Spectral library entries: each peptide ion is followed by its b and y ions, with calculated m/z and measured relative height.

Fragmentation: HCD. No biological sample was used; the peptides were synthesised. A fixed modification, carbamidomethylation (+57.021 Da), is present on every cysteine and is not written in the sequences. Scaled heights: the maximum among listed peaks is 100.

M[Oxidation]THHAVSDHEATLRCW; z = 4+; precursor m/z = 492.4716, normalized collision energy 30
205.097,"16" "y1"
262.108,"16" "b4^2"
297.626,"17" "b5^2"
344.815,"33" "b9^3"
347.160,"6" "b6^2"
365.128,"14" "y2"
368.184,"6" "y5^2"
386.149,"7" "b3"
387.830,"54" "b10^3"
403.703,"2" "y6^2"
411.509,"18" "b11^3"
448.190,"31" "b8^2"
516.719,"24" "b9^2"
521.229,"37" "y3"
523.208,"17" "b4"
527.912,"15" "y13^3"
536.753,"24" "y8^2"
573.599,"27" "y14^3"
581.241,"8" "b10^2"
594.267,"18" "y9^2"
607.281,"15" "y15^3"
616.759,"6" "b11^2"
634.313,"43" "y4"
637.783,"50" "y10^2"
687.317,"39" "y11^2"
693.314,"4" "b6"
722.836,"28" "y12^2"
735.361,"93" "y5"
791.365,"15" "y13^2"
806.398,"100" "y6"
895.373,"14" "b8"
935.440,"27" "y7"

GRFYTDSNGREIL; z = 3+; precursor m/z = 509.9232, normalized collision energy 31
132.102,"78" "y1"
214.130,"6" "b2"
245.186,"3" "y2"
313.158,"7" "b5^2"
361.198,"11" "b3"
524.262,"37" "b4"
530.330,"7" "y4"
577.771,"12" "b10^2"
584.286,"5" "y10^2"
587.351,"49" "y5"
625.309,"16" "b5"
642.292,"100" "b11^2"
698.834,"55" "b12^2"
701.394,"32" "y6"
740.336,"49" "b6"
788.426,"24" "y7"
827.368,"13" "b7"
903.453,"7" "y8"

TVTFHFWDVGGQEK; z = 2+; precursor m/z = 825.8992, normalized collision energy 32
147.113,"21" "y1"
201.123,"53" "b2"
276.155,"21" "y2"
302.171,"29" "b3"
404.214,"6" "y3"
449.239,"2" "b4"
461.235,"15" "y4"
518.257,"47" "y5"
533.254,"10" "y9^2"
586.298,"21" "b5"
601.783,"67" "y10^2"
617.325,"64" "y6"
675.317,"18" "y11^2"
725.841,"43" "y12^2"
732.352,"41" "y7"
733.367,"26" "b6"
775.375,"6" "y13^2"
918.432,"92" "y8"
919.446,"15" "b7"
1034.473,"31" "b8"
1065.500,"100" "y9"
1133.542,"16" "b9"
1190.563,"8" "b10"
1202.559,"55" "y10"
1247.584,"10" "b11"
1349.627,"17" "y11"
1375.643,"8" "b12"
1450.675,"19" "y12"
1504.686,"5" "b13"

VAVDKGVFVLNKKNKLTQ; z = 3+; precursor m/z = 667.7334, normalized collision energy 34
147.076,"86" "y1"
171.113,"100" "b2"
248.124,"58" "y2"
270.181,"9" "b3"
385.208,"7" "b4"
430.272,"5" "y7^2"
487.293,"9" "y8^2"
489.303,"11" "y4"
513.303,"8" "b5"
543.835,"7" "y9^2"
570.325,"16" "b6"
593.369,"7" "y10^2"
603.346,"19" "y5"
666.904,"16" "y11^2"
669.393,"14" "b7"
716.438,"4" "y12^2"
731.441,"29" "y6"
744.948,"34" "y13^2"
808.996,"22" "y14^2"
816.461,"32" "b8"
859.536,"19" "y7"
866.509,"24" "y15^2"
915.530,"13" "b9"
916.044,"21" "y16^2"
951.562,"7" "y17^2"
973.579,"21" "y8"
1086.663,"24" "y9"
1185.731,"8" "y10"
1332.800,"11" "y11"

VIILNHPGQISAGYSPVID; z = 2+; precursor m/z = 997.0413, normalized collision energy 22
213.160,"6" "b2"
247.129,"13" "y2"
326.244,"5" "b3"
439.328,"2" "b4"
443.250,"100" "y4"
530.282,"37" "y5"
553.371,"2" "b5"
622.362,"1" "b12^2"
650.872,"5" "b13^2"
690.430,"7" "b6"
693.345,"2" "y6"
732.404,"9" "b14^2"
750.367,"6" "y7"
775.920,"29" "b15^2"
821.404,"5" "y8"
824.446,"30" "b16^2"
834.423,"4" "y16^2"
873.981,"70" "b17^2"
890.965,"4" "y17^2"
908.436,"8" "y9"
930.523,"34" "b18^2"
972.562,"7" "b9"
1021.520,"2" "y10"
1085.647,"18" "b10"
1172.679,"8" "b11"
1243.716,"13" "b12"
1300.737,"6" "b13"
1303.653,"3" "y13"
1463.801,"32" "b14"
1550.833,"53" "b15"
1554.755,"2" "y15"
1746.954,"3" "b17"

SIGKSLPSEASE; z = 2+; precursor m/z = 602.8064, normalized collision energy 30
148.060,"43" "y1"
201.123,"29" "b2"
235.092,"100" "y2"
258.145,"3" "b3"
306.130,"9" "y3"
342.208,"3" "b7^2"
386.240,"9" "b4"
435.172,"3" "y4"
450.245,"15" "b9^2"
473.272,"6" "b5"
485.764,"8" "b10^2"
522.204,"3" "y5"
529.280,"6" "b11^2"
586.356,"35" "b6"
619.257,"46" "y6"
683.409,"3" "b7"
732.341,"3" "y7"
899.483,"28" "b9"
970.520,"28" "b10"
1004.490,"32" "y10"
1057.552,"12" "b11"

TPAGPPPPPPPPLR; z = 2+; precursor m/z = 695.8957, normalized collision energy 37
175.119,"8" "y1"
199.108,"20" "b2"
270.145,"11" "b3"
327.166,"19" "b4"
385.256,"3" "y3"
387.237,"41" "y7^2"
424.219,"8" "b5"
435.763,"45" "y8^2"
482.309,"10" "y4"
484.290,"36" "y9^2"
521.272,"2" "b6"
532.816,"19" "y10^2"
579.361,"24" "y5"
645.372,"2" "y13^2"
676.414,"44" "y6"
773.467,"69" "y7"
870.520,"100" "y8"
967.572,"94" "y9"
1064.625,"23" "y10"
1121.647,"19" "y11"
1192.684,"17" "y12"

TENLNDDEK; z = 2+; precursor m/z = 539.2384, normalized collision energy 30
147.113,"4" "y1"
231.098,"56" "b2"
276.155,"16" "y2"
345.140,"15" "b3"
391.182,"5" "y3"
458.225,"4" "b4"
506.209,"8" "y4"
620.252,"34" "y5"
733.336,"25" "y6"
847.379,"100" "y7"
976.422,"8" "y8"

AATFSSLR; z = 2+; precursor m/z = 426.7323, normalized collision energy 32
143.081,"24" "b2"
175.119,"46" "y1"
244.129,"9" "b3"
288.203,"9" "y2"
305.171,"2" "y5^2"
375.235,"15" "y3"
462.267,"100" "y4"
609.336,"54" "y5"
710.383,"51" "y6"
781.420,"8" "y7"

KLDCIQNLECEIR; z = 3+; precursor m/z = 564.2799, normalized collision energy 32
175.119,"27" "y1"
242.186,"2" "b2"
288.203,"17" "y2"
289.142,"6" "y4^2"
315.668,"2" "b5^2"
357.213,"7" "b3"
379.697,"2" "b6^2"
410.205,"2" "y6^2"
417.246,"16" "y3"
436.718,"6" "b7^2"
493.260,"6" "b8^2"
517.244,"25" "b4"
577.276,"100" "y4"
630.328,"37" "b5"
706.319,"85" "y5"
758.387,"19" "b6"
819.403,"19" "y6"
872.429,"34" "b7"
933.446,"27" "y7"
985.514,"6" "b8"

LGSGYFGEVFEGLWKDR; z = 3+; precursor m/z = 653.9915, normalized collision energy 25
171.113,"21" "b2"
175.119,"5" "y1"
258.145,"8" "b3"
315.166,"1" "b4"
387.716,"4" "y6^2"
418.241,"1" "y3"
478.230,"7" "b5"
525.772,"4" "y8^2"
575.306,"4" "y9^2"
604.320,"5" "y4"
625.298,"7" "b6"
639.828,"4" "y10^2"
668.338,"56" "y11^2"
741.872,"79" "y12^2"
774.426,"8" "y6"
823.404,"24" "y13^2"
851.915,"37" "y14^2"
895.431,"81" "y15^2"
903.468,"1" "y7"
923.942,"100" "y16^2"
1050.537,"5" "y8"

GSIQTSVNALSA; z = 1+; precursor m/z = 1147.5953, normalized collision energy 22
386.203,"3" "b4"
475.251,"4" "y5"
487.251,"4" "b5"
574.320,"7" "y6"
661.352,"7" "y7"
673.352,"24" "b7"
762.399,"11" "y8"
787.394,"15" "b8"
858.432,"60" "b9"
890.458,"11" "y9"
971.516,"100" "b10"
1058.548,"51" "b11"

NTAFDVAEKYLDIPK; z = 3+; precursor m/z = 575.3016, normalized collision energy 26
147.113,"5" "y1"
216.098,"29" "b2"
244.166,"20" "y2"
287.135,"4" "b3"
357.250,"12" "y3"
434.203,"1" "b4"
438.763,"2" "y7^2"
472.277,"3" "y4"
538.803,"6" "y9^2"
585.361,"2" "y5"
588.337,"14" "y10^2"
645.851,"18" "y11^2"
684.328,"2" "b12^2"
719.385,"59" "y12^2"
748.424,"6" "y6"
754.903,"100" "y13^2"
805.427,"13" "y14^2"
876.519,"2" "y7"
1005.562,"2" "y8"
1076.599,"2" "y9"

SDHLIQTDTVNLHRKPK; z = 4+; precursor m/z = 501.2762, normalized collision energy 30
203.066,"3" "b2"
244.166,"15" "y2"
283.650,"3" "b5^2"
340.125,"29" "b3"
347.680,"8" "b6^2"
364.893,"5" "y9^3"
372.261,"2" "y3"
389.756,"3" "y6^2"
398.203,"3" "b7^2"
403.235,"2" "y10^3"
436.918,"3" "y11^3"
446.777,"26" "y7^2"
453.209,"54" "b4"
496.312,"34" "y8^2"
528.362,"6" "y4"
546.835,"86" "y9^2"
566.293,"42" "b5"
604.349,"80" "y10^2"
654.873,"100" "y11^2"
665.421,"9" "y5"
694.352,"13" "b6"
718.902,"9" "y12^2"
778.505,"4" "y6"
892.548,"9" "y7"